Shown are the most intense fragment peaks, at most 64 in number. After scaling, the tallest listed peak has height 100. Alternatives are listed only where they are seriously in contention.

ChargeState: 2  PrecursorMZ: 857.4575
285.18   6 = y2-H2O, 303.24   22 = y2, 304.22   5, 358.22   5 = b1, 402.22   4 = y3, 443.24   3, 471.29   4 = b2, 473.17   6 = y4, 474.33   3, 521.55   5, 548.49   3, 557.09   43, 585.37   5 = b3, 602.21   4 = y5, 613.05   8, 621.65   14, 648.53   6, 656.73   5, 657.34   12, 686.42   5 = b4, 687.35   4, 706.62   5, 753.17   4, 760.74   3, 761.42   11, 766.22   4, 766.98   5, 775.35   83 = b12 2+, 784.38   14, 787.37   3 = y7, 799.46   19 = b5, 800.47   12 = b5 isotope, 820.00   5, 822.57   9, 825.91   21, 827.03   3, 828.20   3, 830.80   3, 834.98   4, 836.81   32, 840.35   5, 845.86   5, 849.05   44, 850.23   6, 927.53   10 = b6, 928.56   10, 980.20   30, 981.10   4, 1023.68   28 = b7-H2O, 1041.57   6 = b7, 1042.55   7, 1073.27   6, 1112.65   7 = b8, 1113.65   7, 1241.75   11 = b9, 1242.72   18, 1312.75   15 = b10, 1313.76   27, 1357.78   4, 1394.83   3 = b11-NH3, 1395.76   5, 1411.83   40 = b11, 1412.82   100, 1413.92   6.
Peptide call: (+229.16)-QLNTIQNAEAVHF
Probability correct: 99%
PTMs: a TMT 6/10/11-plex tag on the N-terminus; Formula: C73[13C]4H121N20[15N]O23; Intensity explained: 36%; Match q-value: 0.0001; From protein: 4-aminobutyrate aminotransferase, mitochondrial (Abat, P50554); Species: Rattus norvegicus; Termini: one end was not made by the enzyme

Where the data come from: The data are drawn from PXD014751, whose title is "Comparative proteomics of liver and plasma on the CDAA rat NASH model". Organism: Rattus norvegicus. Conditions of this sample: strain: Han Wistar (RjHan:WI); time: 12 weeks on diet; diet: CDAA and CSAA animals mixed in one TMT plex. The protease used was trypsin. Tandem mass spectra were obtained on Orbitrap Fusion Lumos by means of CID fragmentation. The fragment scans are low resolution (about ±0.5 m/z).